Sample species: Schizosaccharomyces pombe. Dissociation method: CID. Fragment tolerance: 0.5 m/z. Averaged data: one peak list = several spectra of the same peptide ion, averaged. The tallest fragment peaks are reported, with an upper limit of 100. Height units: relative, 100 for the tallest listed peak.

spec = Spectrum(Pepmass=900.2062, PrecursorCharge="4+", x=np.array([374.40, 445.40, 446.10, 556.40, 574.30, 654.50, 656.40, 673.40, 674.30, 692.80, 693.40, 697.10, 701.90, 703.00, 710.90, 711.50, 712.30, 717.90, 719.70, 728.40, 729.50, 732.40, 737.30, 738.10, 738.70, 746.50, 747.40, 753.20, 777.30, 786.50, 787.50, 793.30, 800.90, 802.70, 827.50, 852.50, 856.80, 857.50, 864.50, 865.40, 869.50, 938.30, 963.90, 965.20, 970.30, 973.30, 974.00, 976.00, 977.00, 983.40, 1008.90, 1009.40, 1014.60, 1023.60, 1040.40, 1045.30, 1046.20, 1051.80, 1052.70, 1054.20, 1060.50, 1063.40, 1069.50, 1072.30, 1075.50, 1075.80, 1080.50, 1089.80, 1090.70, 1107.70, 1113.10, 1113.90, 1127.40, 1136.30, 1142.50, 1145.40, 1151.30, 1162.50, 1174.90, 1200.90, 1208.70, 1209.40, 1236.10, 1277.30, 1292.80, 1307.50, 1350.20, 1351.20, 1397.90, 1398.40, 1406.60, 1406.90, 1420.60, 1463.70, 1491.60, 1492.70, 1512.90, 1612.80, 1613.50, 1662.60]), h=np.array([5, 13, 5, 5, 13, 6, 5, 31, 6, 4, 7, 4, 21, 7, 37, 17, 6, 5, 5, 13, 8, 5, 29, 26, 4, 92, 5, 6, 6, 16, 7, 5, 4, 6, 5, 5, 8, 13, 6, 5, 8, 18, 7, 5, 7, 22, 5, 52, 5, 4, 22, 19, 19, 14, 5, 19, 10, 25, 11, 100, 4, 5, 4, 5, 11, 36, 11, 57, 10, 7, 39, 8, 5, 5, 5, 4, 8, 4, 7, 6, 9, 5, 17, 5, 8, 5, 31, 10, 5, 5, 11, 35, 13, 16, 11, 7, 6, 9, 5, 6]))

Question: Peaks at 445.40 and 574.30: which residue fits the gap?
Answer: The observed gap, 128.90, agrees with the residue mass of glutamate (E), 129.04.

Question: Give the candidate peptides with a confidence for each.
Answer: {"RYGSSAGNVGDEGGIAPDLQTPQEALDLIVEAINK": "99%"}

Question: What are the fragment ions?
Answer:
y3: 374.40
y4: 445.40
y5-H2O: 556.40
y5: 574.30
y6-NH3: 656.40
y6: 673.40
y6+i: 674.30
b15²⁺: 710.90
y13²⁺: 728.40
b16²⁺: 746.50
y7: 786.50
y7+i: 787.50
b8: 793.30
y15²⁺: 827.50
b18²⁺: 852.50
b20²⁺: 973.30
y9: 1014.60
b21²⁺: 1023.60
y19-H2O²⁺: 1045.30
y19²⁺: 1054.20
b22²⁺: 1072.30
y20²⁺: 1089.80
b23²⁺: 1136.30
y22²⁺: 1174.90
b25²⁺: 1236.10
b26²⁺: 1292.80
b14: 1307.50
b27²⁺: 1350.20
b28²⁺: 1406.90
b15: 1420.60
b29²⁺ or a16: 1463.70
b16: 1491.60
b16+i: 1492.70
b30²⁺: 1512.90
b32²⁺: 1612.80

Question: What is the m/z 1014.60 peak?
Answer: That peak, m/z 1014.60, is y9: the last 9 residues (DLIVEAINK), charge 1+.